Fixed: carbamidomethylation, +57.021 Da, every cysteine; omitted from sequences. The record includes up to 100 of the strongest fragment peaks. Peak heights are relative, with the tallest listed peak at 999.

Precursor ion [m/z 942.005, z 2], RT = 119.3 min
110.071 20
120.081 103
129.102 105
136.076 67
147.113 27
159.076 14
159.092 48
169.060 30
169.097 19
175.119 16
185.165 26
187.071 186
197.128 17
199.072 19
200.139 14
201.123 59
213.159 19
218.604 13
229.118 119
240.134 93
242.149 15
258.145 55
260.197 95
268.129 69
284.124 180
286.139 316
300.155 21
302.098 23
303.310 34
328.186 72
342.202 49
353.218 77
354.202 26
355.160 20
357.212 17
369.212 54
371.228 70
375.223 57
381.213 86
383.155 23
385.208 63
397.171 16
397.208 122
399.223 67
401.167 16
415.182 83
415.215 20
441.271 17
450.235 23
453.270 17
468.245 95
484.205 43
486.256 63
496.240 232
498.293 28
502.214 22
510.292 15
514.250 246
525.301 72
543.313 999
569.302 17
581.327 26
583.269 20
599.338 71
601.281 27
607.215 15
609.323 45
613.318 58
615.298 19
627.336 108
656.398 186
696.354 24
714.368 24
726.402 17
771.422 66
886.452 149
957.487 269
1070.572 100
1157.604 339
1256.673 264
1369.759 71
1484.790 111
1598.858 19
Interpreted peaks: y1 +K at 147.113, y2 +L at 260.197, y3 +D at 375.223, y5 +PA at 543.313, y6 +I at 656.398, y7 +D at 771.422, y8 +D at 886.452, y9 +A at 957.487, y10 +L at 1070.572, y11 +S at 1157.604, y12 +V at 1256.673, y13 +I at 1369.759, y14 +D at 1484.790, b2 +EG at 187.071, b3 +V at 286.139, b4 +I at 399.223, b5 +D at 514.250, b6 +I at 627.336, b7 +V at 726.402, y1-H2O at 129.102, y3-H2O at 357.212, y5-H2O at 525.301, b2-H2O at 169.060, b3-H2O at 268.129, b4-H2O at 381.213, b5-H2O at 496.240, b6-H2O at 609.323, a2 at 159.076, a3 at 258.145, a4 at 371.228, a5 at 486.256, a6 at 599.338, internal PA at 169.097, internal VI-CO at 185.165, internal SL at 201.123, internal VI at 213.159, internal ID at 229.118, internal PAD at 284.124, internal LAD at 300.155, internal ADD at 302.098, internal VID at 328.186, internal IDI at 342.202, internal GVID at 385.208, internal DIPA at 397.208, internal LADD at 415.182, internal DIVS at 415.215, internal VIDI at 441.271
Top candidate: EGVIDIVSLADDIPADLK
Match confidence: 99%
Formula: C83H139N19O30; Monoisotopic mass: 1881.9935 Da; Backbone bonds with an ion: 15 of 17

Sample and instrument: Protease for the digest: trypsin. The spectra were recorded on Q Exactive HF.